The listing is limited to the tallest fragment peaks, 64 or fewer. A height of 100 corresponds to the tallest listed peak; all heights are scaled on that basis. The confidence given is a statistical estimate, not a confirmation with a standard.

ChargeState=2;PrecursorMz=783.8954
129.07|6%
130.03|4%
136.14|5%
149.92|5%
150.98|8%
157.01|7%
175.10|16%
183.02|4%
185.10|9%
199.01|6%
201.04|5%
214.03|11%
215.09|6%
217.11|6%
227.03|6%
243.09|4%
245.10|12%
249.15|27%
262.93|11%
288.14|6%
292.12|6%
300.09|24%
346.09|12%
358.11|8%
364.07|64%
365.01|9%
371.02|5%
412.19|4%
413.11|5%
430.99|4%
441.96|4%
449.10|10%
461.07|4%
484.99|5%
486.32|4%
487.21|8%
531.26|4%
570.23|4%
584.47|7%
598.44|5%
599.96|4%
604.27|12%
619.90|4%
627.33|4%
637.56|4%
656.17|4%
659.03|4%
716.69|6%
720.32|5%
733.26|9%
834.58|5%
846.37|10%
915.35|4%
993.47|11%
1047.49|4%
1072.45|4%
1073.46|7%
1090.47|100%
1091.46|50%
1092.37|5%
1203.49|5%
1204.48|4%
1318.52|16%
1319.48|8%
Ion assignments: y1 +R = 175.10, y2 +L = 288.14, y5 +TNT = 604.27, y7 +LE = 846.37, y8 +F = 993.47, y9 +P = 1090.47, y11 +DL = 1318.52, b2 +TM(ox) = 249.15, b3 +D = 364.07, y1-H2O = 157.01, y6-H2O^2 = 358.11, y9-H2O = 1072.45, y9-NH3 = 1073.46, b3-H2O = 346.09, a4 = 449.10, y6 or y12^2 = 733.26, b3 isotope = 365.01, y9 isotope = 1091.46, y11 isotope = 1319.48
Best hit: TM(ox)DLPFLETNTLR (0.99)
Mods: oxidation on M2
Calculated mass: 1565.7759 Da
Precursor error: +0.2 ppm
Cleavages seen: 8 of 12
Source protein: 1-phosphatidylinositol 4,5-bisphosphate phosphodiesterase gamma-1 (Plcg1, P10686)
Observed mass: 1565.776 Da
Order taken from the database: T1-M2, L7-E8, T9-T11

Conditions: The sample was prepared from Rattus norvegicus. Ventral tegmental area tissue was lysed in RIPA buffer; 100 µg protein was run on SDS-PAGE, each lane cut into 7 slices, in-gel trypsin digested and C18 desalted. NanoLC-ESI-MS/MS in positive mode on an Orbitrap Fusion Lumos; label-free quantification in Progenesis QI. Conditions of this sample: strain: Sprague Dawley; material: ventral tegmental area tissue; extract: RIPA lysate, SDS-PAGE in-gel trypsin digest. Analysis was carried out on Orbitrap Fusion Lumos. Low-resolution MS/MS; allow 0.5 m/z on fragment masses.